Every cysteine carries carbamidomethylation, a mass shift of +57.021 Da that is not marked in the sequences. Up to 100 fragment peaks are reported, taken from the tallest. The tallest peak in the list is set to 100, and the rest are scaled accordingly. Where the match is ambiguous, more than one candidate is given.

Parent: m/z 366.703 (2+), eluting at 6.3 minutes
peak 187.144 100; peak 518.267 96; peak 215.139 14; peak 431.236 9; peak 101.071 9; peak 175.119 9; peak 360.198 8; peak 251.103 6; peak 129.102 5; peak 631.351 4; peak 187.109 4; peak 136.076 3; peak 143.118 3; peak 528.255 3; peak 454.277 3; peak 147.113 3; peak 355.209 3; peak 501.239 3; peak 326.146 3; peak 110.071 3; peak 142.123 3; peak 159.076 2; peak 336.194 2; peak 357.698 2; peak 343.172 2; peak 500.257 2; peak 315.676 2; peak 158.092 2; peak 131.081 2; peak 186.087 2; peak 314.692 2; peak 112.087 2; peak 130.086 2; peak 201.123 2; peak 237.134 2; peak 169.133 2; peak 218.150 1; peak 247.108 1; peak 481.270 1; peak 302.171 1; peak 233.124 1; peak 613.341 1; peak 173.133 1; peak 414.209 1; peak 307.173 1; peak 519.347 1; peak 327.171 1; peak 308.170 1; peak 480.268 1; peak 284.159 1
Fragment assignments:
y1 +R: 175.119
y3 +GQ: 360.198
y4 +A: 431.236
y5 +S: 518.267
y6 +L: 631.351
b2 +TL: 215.139
b3 +S: 302.171
y1-NH3: 158.092
y3-NH3: 343.172
y4-NH3: 414.209
y5-H2O: 500.257
y5-NH3: 501.239
y6-H2O: 613.341
y6-H2O(2+): 307.173
b3-H2O: 284.159
a2: 187.144
parent-H2O(2+): 357.698
internal-SA-CO: 131.081
internal-SA: 159.076
internal-GQ: 186.087
internal-LS: 201.123
immonium Q: 101.071
immonium R-NH3: 112.087
ID: TLSAGQR (0.99)
Modified residues: none
Calculated monoisotopic mass: 731.3926 Da
Share of listed intensity explained: 81%
Cleavages seen: 5 of 6
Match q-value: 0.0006
Protein: Uncharacterized protein (AXG93_1955s1000, A0A176W0J1)
Residues: 248-254
Measured neutral mass: 731.391 Da

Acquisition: The sample analysed here came from Marchantia polymorpha. Recorded for this sample: run type: fraction series; material: thallus with rhizoids; pooled conditions: Tak-1, Tak-2, Mpfer-1, Mpmri-1; extract: strong cation exchange fractionation; fraction: SCX fraction 7. Digestion: trypsin. MS/MS on Q Exactive Plus, fragmentation by HCD.